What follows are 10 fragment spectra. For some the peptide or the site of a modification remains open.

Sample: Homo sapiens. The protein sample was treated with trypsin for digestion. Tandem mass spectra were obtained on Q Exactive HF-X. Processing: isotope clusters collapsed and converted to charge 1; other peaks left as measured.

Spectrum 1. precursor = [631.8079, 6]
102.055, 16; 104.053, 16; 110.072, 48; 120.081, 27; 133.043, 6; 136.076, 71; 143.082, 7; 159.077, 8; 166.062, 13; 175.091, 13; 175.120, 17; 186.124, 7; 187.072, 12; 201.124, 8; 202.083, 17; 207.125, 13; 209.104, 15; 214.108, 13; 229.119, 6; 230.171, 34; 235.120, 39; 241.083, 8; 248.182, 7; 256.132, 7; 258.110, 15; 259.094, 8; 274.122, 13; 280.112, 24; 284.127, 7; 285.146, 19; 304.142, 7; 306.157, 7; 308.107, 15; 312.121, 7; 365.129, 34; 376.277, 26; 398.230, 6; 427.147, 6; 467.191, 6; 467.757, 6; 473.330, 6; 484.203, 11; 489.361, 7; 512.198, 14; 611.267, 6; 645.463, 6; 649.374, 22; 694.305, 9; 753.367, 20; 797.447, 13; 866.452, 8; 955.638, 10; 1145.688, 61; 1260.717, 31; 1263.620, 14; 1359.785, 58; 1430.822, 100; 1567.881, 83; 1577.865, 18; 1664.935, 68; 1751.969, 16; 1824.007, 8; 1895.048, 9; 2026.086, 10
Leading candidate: C(cam)FGFVTYSNVEEADAAMAASPHAVDGNTVELK(tmt)R [90%]
Formula: C161[13C]4H254N43[15N]O54S2
Intensity explained: 77%
Stretches of unproven order: C1-F2, T6-A19, G26-E30, L31-K32
Fragment matches:
102.055, 16 E immonium; 104.053, 16 M immonium; 110.072, 48 H immonium; 120.081, 27 F immonium; 133.043, 6 a1; 136.076, 71 Y immonium; 143.082, 7 AA internal; 159.077, 8 AS internal; 166.062, 13 none; 175.091, 13 none; 175.120, 17 y1; 186.124, 7 none; 187.072, 12 AD internal; 201.124, 8 VT internal; 202.083, 17 SN internal; 207.125, 13 PH-CO internal; 209.104, 15 HA internal; 214.108, 13 none; 229.119, 6 VE internal; 230.171, 34 tag ion; 235.120, 39 PH internal; 241.083, 8 EE-H2O internal; 248.182, 7 none; 256.132, 7 ASP internal; 258.110, 15 ADA internal; 259.094, 8 EE internal; 274.122, 13 AAM internal; 280.112, 24 a2; 284.127, 7 none; 285.146, 19 none; 304.142, 7 none; 306.157, 7 PHA internal; 308.107, 15 b2; 312.121, 7 none; 365.129, 34 b3; 376.277, 26 none; 398.230, 6 none; 427.147, 6 none; 467.191, 6 none; 467.757, 6 none; 473.330, 6 none; 484.203, 11 a4; 489.361, 7 none; 512.198, 14 b4; 611.267, 6 b5; 645.463, 6 y3; 649.374, 22 none; 694.305, 9 b6-H2O; 753.367, 20 none; 797.447, 13 none; 866.452, 8 none; 955.638, 10 none; 1145.688, 61 y8; 1260.717, 31 y9; 1263.620, 14 none; 1359.785, 58 y10; 1430.822, 100 y11; 1567.881, 83 y12; 1577.865, 18 none; 1664.935, 68 y13; 1751.969, 16 y14; 1824.007, 8 none; 1895.048, 9 none; 2026.086, 10 none

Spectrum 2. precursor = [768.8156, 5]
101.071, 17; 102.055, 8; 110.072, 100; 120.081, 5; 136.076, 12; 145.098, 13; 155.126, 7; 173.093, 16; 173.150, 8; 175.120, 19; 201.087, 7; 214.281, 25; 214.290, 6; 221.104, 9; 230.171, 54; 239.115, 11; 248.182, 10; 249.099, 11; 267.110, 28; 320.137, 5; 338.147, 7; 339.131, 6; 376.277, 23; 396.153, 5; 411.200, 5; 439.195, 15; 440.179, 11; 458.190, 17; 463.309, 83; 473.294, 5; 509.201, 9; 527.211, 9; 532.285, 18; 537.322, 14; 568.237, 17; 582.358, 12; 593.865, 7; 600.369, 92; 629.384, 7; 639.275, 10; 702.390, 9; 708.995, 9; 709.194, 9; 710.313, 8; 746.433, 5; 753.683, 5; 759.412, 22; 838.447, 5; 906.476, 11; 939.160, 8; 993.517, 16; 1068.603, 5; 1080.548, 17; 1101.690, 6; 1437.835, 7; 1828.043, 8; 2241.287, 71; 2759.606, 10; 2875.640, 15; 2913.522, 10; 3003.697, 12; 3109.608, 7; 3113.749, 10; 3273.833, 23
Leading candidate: TAEHEAAQQDLQSK(tmt)FVAK(tmt)ENEVQSLHSK(tmt) [90%]
Formula: C158[13C]12H274N43[15N]3O54
Intensity explained: 57%
Stretches of unproven order: T1-A2, E3-H4, L11-V16, A17-L25
Fragment matches:
101.071, 17 Q immonium; 102.055, 8 E immonium; 110.072, 100 H immonium; 120.081, 5 F immonium; 136.076, 12 none; 145.098, 13 a2; 155.126, 7 none; 173.093, 16 b2; 173.150, 8 none; 175.120, 19 none; 201.087, 7 AE internal; 214.281, 25 none; 214.290, 6 none; 221.104, 9 none; 230.171, 54 tag ion; 239.115, 11 EH-CO internal; 248.182, 10 none; 249.099, 11 EH-H2O internal; 267.110, 28 EH internal; 320.137, 5 AEH-H2O internal; 338.147, 7 AEH internal; 339.131, 6 none; 376.277, 23 y1; 396.153, 5 EHE internal; 411.200, 5 a4; 439.195, 15 b4; 440.179, 11 none; 458.190, 17 none; 463.309, 83 y2; 473.294, 5 none; 509.201, 9 none; 527.211, 9 none; 532.285, 18 none; 537.322, 14 none; 568.237, 17 b5; 582.358, 12 y3-H2O; 593.865, 7 none; 600.369, 92 y3; 629.384, 7 none; 639.275, 10 b6; 702.390, 9 none; 708.995, 9 none; 709.194, 9 none; 710.313, 8 b7; 746.433, 5 none; 753.683, 5 none; 759.412, 22 none; 838.447, 5 none; 906.476, 11 none; 939.160, 8 none; 993.517, 16 none; 1068.603, 5 none; 1080.548, 17 none; 1101.690, 6 none; 1437.835, 7 y19^2; 1828.043, 8 y12; 2241.287, 71 none; 2759.606, 10 y18; 2875.640, 15 none; 2913.522, 10 none; 3003.697, 12 none; 3109.608, 7 b24-H2O; 3113.749, 10 y21-NH3; 3273.833, 23 none

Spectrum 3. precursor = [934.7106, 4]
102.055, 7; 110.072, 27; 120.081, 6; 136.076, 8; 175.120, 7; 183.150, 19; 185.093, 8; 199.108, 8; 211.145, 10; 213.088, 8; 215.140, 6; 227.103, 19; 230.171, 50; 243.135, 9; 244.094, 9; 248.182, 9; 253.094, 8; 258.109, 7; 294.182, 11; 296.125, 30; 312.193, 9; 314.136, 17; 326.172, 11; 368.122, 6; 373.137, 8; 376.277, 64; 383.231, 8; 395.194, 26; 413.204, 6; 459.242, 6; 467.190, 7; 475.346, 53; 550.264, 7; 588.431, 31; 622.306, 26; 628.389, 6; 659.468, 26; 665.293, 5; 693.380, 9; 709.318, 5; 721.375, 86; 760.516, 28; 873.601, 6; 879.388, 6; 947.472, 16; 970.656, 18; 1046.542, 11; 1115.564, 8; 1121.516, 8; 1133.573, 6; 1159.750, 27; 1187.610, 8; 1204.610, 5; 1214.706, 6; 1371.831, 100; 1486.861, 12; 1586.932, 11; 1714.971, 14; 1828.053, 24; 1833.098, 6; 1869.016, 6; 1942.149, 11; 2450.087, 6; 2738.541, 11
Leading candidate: DPTVHDDVLELEM(ox)DELNRHEC(cam)MAPLTALVK(tmt) [55%]; or DPTVHDDVLELEMDELNRHEC(cam)M(ox)APLTALVK(tmt) [35%]
The site of the modification is ambiguous.
Fragment matches under the best match:
102.055, 7 E immonium; 110.072, 27 H immonium; 120.081, 6 none; 136.076, 8 none; 175.120, 7 none; 183.150, 19 none; 185.093, 8 a2; 199.108, 8 none; 211.145, 10 none; 213.088, 8 b2; 215.140, 6 none; 227.103, 19 none; 230.171, 50 tag ion; 243.135, 9 none; 244.094, 9 none; 248.182, 9 none; 253.094, 8 none; 258.109, 7 none; 294.182, 11 PLT-H2O internal; 296.125, 30 b3-H2O; 312.193, 9 PLT internal; 314.136, 17 b3; 326.172, 11 none; 368.122, 6 HDD internal; 373.137, 8 none; 376.277, 64 y1; 383.231, 8 APLT internal; 395.194, 26 b4-H2O; 413.204, 6 b4; 459.242, 6 none; 467.190, 7 VHDD internal; 475.346, 53 y2; 550.264, 7 b5; 588.431, 31 y3; 622.306, 26 none; 628.389, 6 none; 659.468, 26 y4; 665.293, 5 b6; 693.380, 9 none; 709.318, 5 none; 721.375, 86 none; 760.516, 28 y5; 873.601, 6 y6; 879.388, 6 b8; 947.472, 16 none; 970.656, 18 y7; 1046.542, 11 none; 1115.564, 8 none; 1121.516, 8 b10; 1133.573, 6 none; 1159.750, 27 none; 1187.610, 8 none; 1204.610, 5 none; 1214.706, 6 none; 1371.831, 100 none; 1486.861, 12 none; 1586.932, 11 none; 1714.971, 14 none; 1828.053, 24 none; 1833.098, 6 none; 1869.016, 6 y14; 1942.149, 11 none; 2450.087, 6 none; 2738.541, 11 none

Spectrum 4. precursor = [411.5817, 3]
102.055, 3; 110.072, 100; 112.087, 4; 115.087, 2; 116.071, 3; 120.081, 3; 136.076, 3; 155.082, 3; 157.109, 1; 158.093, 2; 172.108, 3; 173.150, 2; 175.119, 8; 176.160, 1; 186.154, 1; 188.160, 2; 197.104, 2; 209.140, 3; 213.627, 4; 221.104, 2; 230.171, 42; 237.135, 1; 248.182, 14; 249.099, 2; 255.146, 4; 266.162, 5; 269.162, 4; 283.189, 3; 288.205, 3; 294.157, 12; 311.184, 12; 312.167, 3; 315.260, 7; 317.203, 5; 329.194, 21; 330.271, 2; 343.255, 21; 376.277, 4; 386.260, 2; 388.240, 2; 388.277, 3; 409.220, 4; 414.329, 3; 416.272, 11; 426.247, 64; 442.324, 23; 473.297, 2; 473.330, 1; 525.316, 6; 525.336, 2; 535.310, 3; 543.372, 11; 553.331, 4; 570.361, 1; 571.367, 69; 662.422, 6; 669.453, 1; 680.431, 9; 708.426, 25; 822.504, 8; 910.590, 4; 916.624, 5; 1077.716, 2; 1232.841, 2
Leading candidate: (tmt)-LVEHVPGRP [99%]
Formula: C53[13C]4H94N15[15N]O14
Intensity explained: 76%
Stretches of unproven order: G7-R8
Fragment matches:
102.055, 3 E immonium; 110.072, 100 H immonium; 112.087, 4 R-NH3 immonium; 115.087, 2 none; 116.071, 3 y1; 120.081, 3 none; 136.076, 3 none; 155.082, 3 PG internal; 157.109, 1 none; 158.093, 2 none; 172.108, 3 none; 173.150, 2 none; 175.119, 8 none; 176.160, 1 none; 186.154, 1 none; 188.160, 2 none; 197.104, 2 none; 209.140, 3 HV-CO internal; 213.627, 4 y4^2; 221.104, 2 none; 230.171, 42 tag ion; 237.135, 1 HV internal; 248.182, 14 none; 249.099, 2 none; 255.146, 4 y2-NH3; 266.162, 5 none; 269.162, 4 none; 283.189, 3 none; 288.205, 3 none; 294.157, 12 none; 311.184, 12 y3-H2O; 312.167, 3 y3-NH3; 315.260, 7 a1; 317.203, 5 none; 329.194, 21 y3; 330.271, 2 none; 343.255, 21 b1; 376.277, 4 none; 386.260, 2 none; 388.240, 2 none; 388.277, 3 none; 409.220, 4 y4-NH3; 414.329, 3 a2; 416.272, 11 none; 426.247, 64 y4; 442.324, 23 b2; 473.297, 2 none; 473.330, 1 none; 525.316, 6 y5; 525.336, 2 none; 535.310, 3 none; 543.372, 11 a3; 553.331, 4 none; 570.361, 1 none; 571.367, 69 b3; 662.422, 6 none; 669.453, 1 none; 680.431, 9 a4; 708.426, 25 b4; 822.504, 8 none; 910.590, 4 none; 916.624, 5 none; 1077.716, 2 none; 1232.841, 2 none

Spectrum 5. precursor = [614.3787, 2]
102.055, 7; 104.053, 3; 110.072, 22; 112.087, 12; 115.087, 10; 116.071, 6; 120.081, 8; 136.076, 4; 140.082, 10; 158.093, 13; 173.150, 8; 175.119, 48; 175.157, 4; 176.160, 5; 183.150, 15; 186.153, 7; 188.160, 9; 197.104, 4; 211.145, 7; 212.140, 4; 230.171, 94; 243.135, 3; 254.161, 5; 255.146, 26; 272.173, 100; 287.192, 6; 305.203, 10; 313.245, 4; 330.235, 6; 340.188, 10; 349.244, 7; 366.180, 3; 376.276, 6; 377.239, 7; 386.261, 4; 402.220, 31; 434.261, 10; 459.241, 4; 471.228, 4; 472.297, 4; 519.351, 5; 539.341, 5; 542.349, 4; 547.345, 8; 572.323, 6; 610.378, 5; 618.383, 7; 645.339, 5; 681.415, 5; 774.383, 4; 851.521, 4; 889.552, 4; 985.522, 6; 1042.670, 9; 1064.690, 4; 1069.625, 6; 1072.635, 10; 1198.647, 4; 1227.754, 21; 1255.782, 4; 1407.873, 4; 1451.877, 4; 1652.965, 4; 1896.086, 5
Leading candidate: (tmt)-FGIAAK(tmt)Y [45%]
Fragment matches:
102.055, 7 none; 104.053, 3 none; 110.072, 22 none; 112.087, 12 none; 115.087, 10 none; 116.071, 6 none; 120.081, 8 F immonium; 136.076, 4 Y immonium; 140.082, 10 none; 158.093, 13 none; 173.150, 8 none; 175.119, 48 none; 175.157, 4 none; 176.160, 5 none; 183.150, 15 none; 186.153, 7 none; 188.160, 9 none; 197.104, 4 none; 211.145, 7 none; 212.140, 4 none; 230.171, 94 tag ion; 243.135, 3 none; 254.161, 5 none; 255.146, 26 none; 272.173, 100 none; 287.192, 6 none; 305.203, 10 none; 313.245, 4 none; 330.235, 6 none; 340.188, 10 none; 349.244, 7 a1; 366.180, 3 none; 376.276, 6 none; 377.239, 7 b1; 386.261, 4 none; 402.220, 31 none; 434.261, 10 b2; 459.241, 4 none; 471.228, 4 none; 472.297, 4 none; 519.351, 5 a3; 539.341, 5 y2; 542.349, 4 none; 547.345, 8 b3; 572.323, 6 none; 610.378, 5 y3; 618.383, 7 b4; 645.339, 5 none; 681.415, 5 y4; 774.383, 4 none; 851.521, 4 y6; 889.552, 4 none; 985.522, 6 none; 1042.670, 9 none; 1064.690, 4 none; 1069.625, 6 none; 1072.635, 10 none; 1198.647, 4 none; 1227.754, 21 prec; 1255.782, 4 none; 1407.873, 4 none; 1451.877, 4 none; 1652.965, 4 none; 1896.086, 5 none

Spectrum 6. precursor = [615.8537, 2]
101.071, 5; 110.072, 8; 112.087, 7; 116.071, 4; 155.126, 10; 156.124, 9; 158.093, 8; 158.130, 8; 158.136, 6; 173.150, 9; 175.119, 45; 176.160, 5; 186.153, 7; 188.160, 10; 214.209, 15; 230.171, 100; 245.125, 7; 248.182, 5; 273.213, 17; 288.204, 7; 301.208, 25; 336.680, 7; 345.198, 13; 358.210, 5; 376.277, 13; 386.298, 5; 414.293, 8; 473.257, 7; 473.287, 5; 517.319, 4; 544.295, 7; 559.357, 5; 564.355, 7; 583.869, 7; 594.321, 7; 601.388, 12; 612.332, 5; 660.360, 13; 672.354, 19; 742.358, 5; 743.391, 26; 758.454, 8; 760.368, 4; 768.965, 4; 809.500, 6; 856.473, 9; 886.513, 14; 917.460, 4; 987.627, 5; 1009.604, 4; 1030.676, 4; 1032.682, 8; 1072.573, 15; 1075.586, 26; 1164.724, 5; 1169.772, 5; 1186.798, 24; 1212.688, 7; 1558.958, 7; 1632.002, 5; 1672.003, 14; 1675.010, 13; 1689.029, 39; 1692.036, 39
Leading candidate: (tmt)-DQAQAILSR [99%]
Formula: C49[13C]4H92N15[15N]O17
Intensity explained: 37%
Stretches of unproven order: L7-S8
Fragment matches:
101.071, 5 Q immonium; 110.072, 8 none; 112.087, 7 R-NH3 immonium; 116.071, 4 none; 155.126, 10 none; 156.124, 9 none; 158.093, 8 y1-NH3; 158.130, 8 none; 158.136, 6 none; 173.150, 9 none; 175.119, 45 y1; 176.160, 5 none; 186.153, 7 none; 188.160, 10 none; 214.209, 15 none; 230.171, 100 tag ion; 245.125, 7 y2-NH3; 248.182, 5 none; 273.213, 17 none; 288.204, 7 none; 301.208, 25 none; 336.680, 7 none; 345.198, 13 b1; 358.210, 5 y3-NH3; 376.277, 13 none; 386.298, 5 none; 414.293, 8 none; 473.257, 7 b2; 473.287, 5 none; 517.319, 4 none; 544.295, 7 b3; 559.357, 5 y5; 564.355, 7 none; 583.869, 7 none; 594.321, 7 none; 601.388, 12 none; 612.332, 5 none; 660.360, 13 none; 672.354, 19 b4; 742.358, 5 none; 743.391, 26 b5; 758.454, 8 y7; 760.368, 4 none; 768.965, 4 none; 809.500, 6 none; 856.473, 9 b6; 886.513, 14 y8; 917.460, 4 none; 987.627, 5 none; 1009.604, 4 none; 1030.676, 4 none; 1032.682, 8 none; 1072.573, 15 none; 1075.586, 26 none; 1164.724, 5 none; 1169.772, 5 none; 1186.798, 24 none; 1212.688, 7 none; 1558.958, 7 none; 1632.002, 5 none; 1672.003, 14 none; 1675.010, 13 none; 1689.029, 39 none; 1692.036, 39 none

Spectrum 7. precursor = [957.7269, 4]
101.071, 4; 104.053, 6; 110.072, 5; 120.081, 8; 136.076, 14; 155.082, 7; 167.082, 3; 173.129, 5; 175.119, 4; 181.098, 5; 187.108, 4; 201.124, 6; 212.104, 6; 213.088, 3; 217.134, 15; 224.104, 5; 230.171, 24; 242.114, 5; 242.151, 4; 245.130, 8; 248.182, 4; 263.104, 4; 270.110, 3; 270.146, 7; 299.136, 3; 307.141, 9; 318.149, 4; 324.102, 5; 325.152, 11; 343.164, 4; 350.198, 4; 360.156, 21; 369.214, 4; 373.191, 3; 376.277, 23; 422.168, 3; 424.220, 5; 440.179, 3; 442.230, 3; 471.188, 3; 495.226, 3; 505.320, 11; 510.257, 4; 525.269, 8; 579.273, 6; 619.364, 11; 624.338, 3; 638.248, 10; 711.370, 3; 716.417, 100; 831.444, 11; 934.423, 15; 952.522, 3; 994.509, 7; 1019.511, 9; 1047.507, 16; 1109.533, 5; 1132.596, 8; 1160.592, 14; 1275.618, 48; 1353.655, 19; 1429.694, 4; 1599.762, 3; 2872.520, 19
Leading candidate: YC(cam)VRPNSGIIDPGSTVTVSVMLQPFDYDPNEK(tmt) [90%]
Formula: C166[13C]4H264N41[15N]O54S2
Intensity explained: 82%
Stretches of unproven order: Y1-C2, V3-R4, P5-G8, P12-G13, S14-Q23, P24-F25
Fragment matches:
101.071, 4 Q immonium; 104.053, 6 M immonium; 110.072, 5 none; 120.081, 8 F immonium; 136.076, 14 Y immonium; 155.082, 7 PG internal; 167.082, 3 none; 173.129, 5 TV-CO internal; 175.119, 4 none; 181.098, 5 none; 187.108, 4 VS internal; 201.124, 6 TV internal; 212.104, 6 PN internal; 213.088, 3 DP internal; 217.134, 15 PF-CO internal; 224.104, 5 PGS-H2O internal; 230.171, 24 tag ion; 242.114, 5 PGS internal; 242.151, 4 LQ internal; 245.130, 8 PF internal; 248.182, 4 none; 263.104, 4 FD internal; 270.110, 3 DPG internal; 270.146, 7 none; 299.136, 3 PNS internal; 307.141, 9 none; 318.149, 4 SVM internal; 324.102, 5 b2; 325.152, 11 none; 343.164, 4 PGST internal; 350.198, 4 y4-NH3^2; 360.156, 21 PFD internal; 369.214, 4 none; 373.191, 3 MLQ internal; 376.277, 23 y1; 422.168, 3 none; 424.220, 5 none; 440.179, 3 none; 442.230, 3 PGSTV internal; 471.188, 3 none; 495.226, 3 none; 505.320, 11 y2; 510.257, 4 none; 525.269, 8 none; 579.273, 6 b4; 619.364, 11 y3; 624.338, 3 none; 638.248, 10 PFDYD internal; 711.370, 3 none; 716.417, 100 y4; 831.444, 11 y5; 934.423, 15 b8; 952.522, 3 none; 994.509, 7 y6; 1019.511, 9 a9; 1047.507, 16 b9; 1109.533, 5 y7; 1132.596, 8 a10; 1160.592, 14 b10; 1275.618, 48 b11; 1353.655, 19 y9; 1429.694, 4 b13; 1599.762, 3 b15-H2O; 2872.520, 19 none

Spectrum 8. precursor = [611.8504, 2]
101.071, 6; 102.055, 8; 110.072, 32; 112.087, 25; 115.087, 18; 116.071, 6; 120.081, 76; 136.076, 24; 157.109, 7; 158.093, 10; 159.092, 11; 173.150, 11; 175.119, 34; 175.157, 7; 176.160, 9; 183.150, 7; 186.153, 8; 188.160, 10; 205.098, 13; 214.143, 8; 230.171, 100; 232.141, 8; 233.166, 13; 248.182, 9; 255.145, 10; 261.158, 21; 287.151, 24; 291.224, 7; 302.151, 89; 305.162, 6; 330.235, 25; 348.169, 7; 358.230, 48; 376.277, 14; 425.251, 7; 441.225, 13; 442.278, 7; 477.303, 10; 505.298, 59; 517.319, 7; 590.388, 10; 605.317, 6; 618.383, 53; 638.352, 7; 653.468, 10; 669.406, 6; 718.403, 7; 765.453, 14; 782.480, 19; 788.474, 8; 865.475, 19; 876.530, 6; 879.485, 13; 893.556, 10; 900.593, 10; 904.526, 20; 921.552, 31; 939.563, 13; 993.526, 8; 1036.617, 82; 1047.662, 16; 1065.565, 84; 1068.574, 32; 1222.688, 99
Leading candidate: (tmt)-QFLFRPW [99%]
Formula: C59[13C]4H88N13[15N]O11
Intensity explained: 46%
Stretches of unproven order: none
Fragment matches:
101.071, 6 Q immonium; 102.055, 8 none; 110.072, 32 none; 112.087, 25 R-NH3 immonium; 115.087, 18 none; 116.071, 6 none; 120.081, 76 F immonium; 136.076, 24 none; 157.109, 7 none; 158.093, 10 none; 159.092, 11 W immonium; 173.150, 11 none; 175.119, 34 none; 175.157, 7 none; 176.160, 9 none; 183.150, 7 none; 186.153, 8 none; 188.160, 10 none; 205.098, 13 y1; 214.143, 8 none; 230.171, 100 tag ion; 232.141, 8 none; 233.166, 13 none; 248.182, 9 none; 255.145, 10 none; 261.158, 21 none; 287.151, 24 none; 291.224, 7 none; 302.151, 89 y2; 305.162, 6 none; 330.235, 25 a1; 348.169, 7 none; 358.230, 48 b1; 376.277, 14 none; 425.251, 7 none; 441.225, 13 y3-NH3; 442.278, 7 none; 477.303, 10 a2; 505.298, 59 b2; 517.319, 7 none; 590.388, 10 a3; 605.317, 6 y4; 618.383, 53 b3; 638.352, 7 none; 653.468, 10 none; 669.406, 6 none; 718.403, 7 y5; 765.453, 14 b4; 782.480, 19 none; 788.474, 8 none; 865.475, 19 y6; 876.530, 6 none; 879.485, 13 none; 893.556, 10 a5; 900.593, 10 none; 904.526, 20 b5-NH3; 921.552, 31 b5; 939.563, 13 none; 993.526, 8 none; 1036.617, 82 none; 1047.662, 16 none; 1065.565, 84 none; 1068.574, 32 none; 1222.688, 99 none

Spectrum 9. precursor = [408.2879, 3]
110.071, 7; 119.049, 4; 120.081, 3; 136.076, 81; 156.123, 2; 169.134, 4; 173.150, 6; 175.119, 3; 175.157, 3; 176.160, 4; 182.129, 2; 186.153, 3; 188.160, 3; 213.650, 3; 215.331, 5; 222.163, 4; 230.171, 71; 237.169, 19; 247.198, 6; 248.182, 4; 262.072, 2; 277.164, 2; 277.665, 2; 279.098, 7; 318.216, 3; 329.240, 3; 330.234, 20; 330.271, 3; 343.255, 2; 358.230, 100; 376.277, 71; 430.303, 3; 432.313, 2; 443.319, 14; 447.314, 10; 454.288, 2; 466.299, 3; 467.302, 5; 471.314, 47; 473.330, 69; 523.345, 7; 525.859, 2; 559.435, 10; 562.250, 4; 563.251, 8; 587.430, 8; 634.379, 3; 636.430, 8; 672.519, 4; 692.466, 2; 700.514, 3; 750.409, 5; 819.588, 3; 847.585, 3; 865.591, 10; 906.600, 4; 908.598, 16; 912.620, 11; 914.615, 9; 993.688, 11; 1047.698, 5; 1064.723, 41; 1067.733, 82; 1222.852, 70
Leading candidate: (tmt)-VPPLIPK(tmt) via the M+1 peak [90%]
Formula: C54[13C]8H106N10[15N]2O12
Intensity explained: 26%
Stretches of unproven order: none
Fragment matches:
110.071, 7 none; 119.049, 4 none; 120.081, 3 none; 136.076, 81 none; 156.123, 2 none; 169.134, 4 none; 173.150, 6 none; 175.119, 3 none; 175.157, 3 none; 176.160, 4 none; 182.129, 2 none; 186.153, 3 none; 188.160, 3 none; 213.650, 3 none; 215.331, 5 none; 222.163, 4 none; 230.171, 71 tag ion; 237.169, 19 y2^2; 247.198, 6 none; 248.182, 4 none; 262.072, 2 none; 277.164, 2 none; 277.665, 2 none; 279.098, 7 none; 318.216, 3 none; 329.240, 3 b1; 330.234, 20 none; 330.271, 3 none; 343.255, 2 none; 358.230, 100 none; 376.277, 71 y1; 430.303, 3 none; 432.313, 2 none; 443.319, 14 none; 447.314, 10 none; 454.288, 2 none; 466.299, 3 none; 467.302, 5 none; 471.314, 47 none; 473.330, 69 y2; 523.345, 7 b3; 525.859, 2 none; 559.435, 10 none; 562.250, 4 none; 563.251, 8 none; 587.430, 8 none; 634.379, 3 none; 636.430, 8 b4; 672.519, 4 none; 692.466, 2 none; 700.514, 3 none; 750.409, 5 none; 819.588, 3 none; 847.585, 3 none; 865.591, 10 none; 906.600, 4 none; 908.598, 16 none; 912.620, 11 none; 914.615, 9 none; 993.688, 11 none; 1047.698, 5 none; 1064.723, 41 none; 1067.733, 82 none; 1222.852, 70 none

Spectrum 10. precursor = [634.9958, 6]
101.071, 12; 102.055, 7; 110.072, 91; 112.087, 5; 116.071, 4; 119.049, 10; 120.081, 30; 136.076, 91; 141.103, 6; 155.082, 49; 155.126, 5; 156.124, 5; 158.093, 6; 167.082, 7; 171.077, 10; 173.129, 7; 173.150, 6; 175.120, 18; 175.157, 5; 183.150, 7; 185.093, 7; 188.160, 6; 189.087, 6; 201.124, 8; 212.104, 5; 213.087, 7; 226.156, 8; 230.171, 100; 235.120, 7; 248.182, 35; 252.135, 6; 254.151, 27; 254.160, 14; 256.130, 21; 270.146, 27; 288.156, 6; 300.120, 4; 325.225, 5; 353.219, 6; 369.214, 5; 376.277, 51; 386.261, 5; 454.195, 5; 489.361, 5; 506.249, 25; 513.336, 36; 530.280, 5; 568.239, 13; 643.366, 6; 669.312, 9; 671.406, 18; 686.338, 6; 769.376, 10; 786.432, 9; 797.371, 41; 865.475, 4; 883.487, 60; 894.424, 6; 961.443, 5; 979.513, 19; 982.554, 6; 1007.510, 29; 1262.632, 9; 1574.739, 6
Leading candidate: RPHDYQPLPGM(ox)SENPSVYVPGVVSTVVPDSAHK(tmt) [65%]; or RPHDYQPLP(ox)GMSENPSVYVPGVVSTVVPDSAHK(tmt) [20%]
The site of the modification is ambiguous.
Fragment matches under the best match:
101.071, 12 Q immonium; 102.055, 7 E immonium; 110.072, 91 H immonium; 112.087, 5 R-NH3 immonium; 116.071, 4 none; 119.049, 10 none; 120.081, 30 none; 136.076, 91 Y immonium; 141.103, 6 none; 155.082, 49 PG internal; 155.126, 5 none; 156.124, 5 none; 158.093, 6 none; 167.082, 7 PS-H2O internal; 171.077, 10 ST-H2O internal; 173.129, 7 TV-CO internal; 173.150, 6 none; 175.120, 18 none; 175.157, 5 none; 183.150, 7 none; 185.093, 7 PS internal; 188.160, 6 none; 189.087, 6 ST internal; 201.124, 8 TV internal; 212.104, 5 NP internal; 213.087, 7 PD internal; 226.156, 8 none; 230.171, 100 tag ion; 235.120, 7 PH internal; 248.182, 35 none; 252.135, 6 none; 254.151, 27 VPG internal; 254.160, 14 b2; 256.130, 21 none; 270.146, 27 VST-H2O internal; 288.156, 6 VST internal; 300.120, 4 PDS internal; 325.225, 5 none; 353.219, 6 VPGV internal; 369.214, 5 none; 376.277, 51 y1; 386.261, 5 none; 454.195, 5 none; 489.361, 5 none; 506.249, 25 b4; 513.336, 36 y2; 530.280, 5 none; 568.239, 13 none; 643.366, 6 none; 669.312, 9 b5; 671.406, 18 y4; 686.338, 6 none; 769.376, 10 a6; 786.432, 9 y5; 797.371, 41 b6; 865.475, 4 y6-H2O; 883.487, 60 y6; 894.424, 6 b7; 961.443, 5 b17^2; 979.513, 19 a8; 982.554, 6 y7; 1007.510, 29 b8; 1262.632, 9 none; 1574.739, 6 b14-CH4SO